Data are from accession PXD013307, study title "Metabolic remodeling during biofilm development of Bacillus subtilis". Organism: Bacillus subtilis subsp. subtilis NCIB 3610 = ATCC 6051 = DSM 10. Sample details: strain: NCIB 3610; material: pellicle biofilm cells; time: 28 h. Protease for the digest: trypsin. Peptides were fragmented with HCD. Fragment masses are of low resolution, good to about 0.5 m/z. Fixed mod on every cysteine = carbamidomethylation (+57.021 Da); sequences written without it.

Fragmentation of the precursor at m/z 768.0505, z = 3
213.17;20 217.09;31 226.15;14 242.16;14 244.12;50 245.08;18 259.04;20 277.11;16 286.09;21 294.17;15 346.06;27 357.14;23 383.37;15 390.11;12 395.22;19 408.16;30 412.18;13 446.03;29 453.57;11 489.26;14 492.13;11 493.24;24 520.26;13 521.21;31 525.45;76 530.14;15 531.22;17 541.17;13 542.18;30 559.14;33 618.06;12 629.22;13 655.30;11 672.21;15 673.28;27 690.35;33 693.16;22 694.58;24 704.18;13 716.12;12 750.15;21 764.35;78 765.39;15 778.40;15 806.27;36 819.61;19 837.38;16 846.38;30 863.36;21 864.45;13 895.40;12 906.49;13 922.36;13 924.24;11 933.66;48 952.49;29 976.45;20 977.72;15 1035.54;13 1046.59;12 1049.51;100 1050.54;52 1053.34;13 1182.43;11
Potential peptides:
#1 QLGLFMFSEEAPGMPFYLPK (prob. 0.99)
Formula: C110H160N22O28S2; Calculated mass: 2301.1214 Da; Explained intensity: 44%; Backbone bonds with an ion: 13 of 19; Species: Bacillus subtilis; Measured neutral mass: 2301.130 Da
Interpreted peaks: 226.15 (y2-H2O) | 242.16 (b2) | 244.12 (y2) | 357.14 (y3) | 395.22 (b4-NH3) | 412.18 (b4) | 520.26 (y4) | 525.45 (y9++) | 559.14 (b5) | 673.28 (b6-NH3) | 690.35 (b6) | 764.35 (y6) | 765.39 (y6 iso1) | 837.38 (b7) | 895.40 (y7) | 906.49 (b8-H2O) | 952.49 (y8) | 1035.54 (b9-H2O) | 1049.51 (y9) | 1050.54 (y9 iso1) | 1182.43 (b10)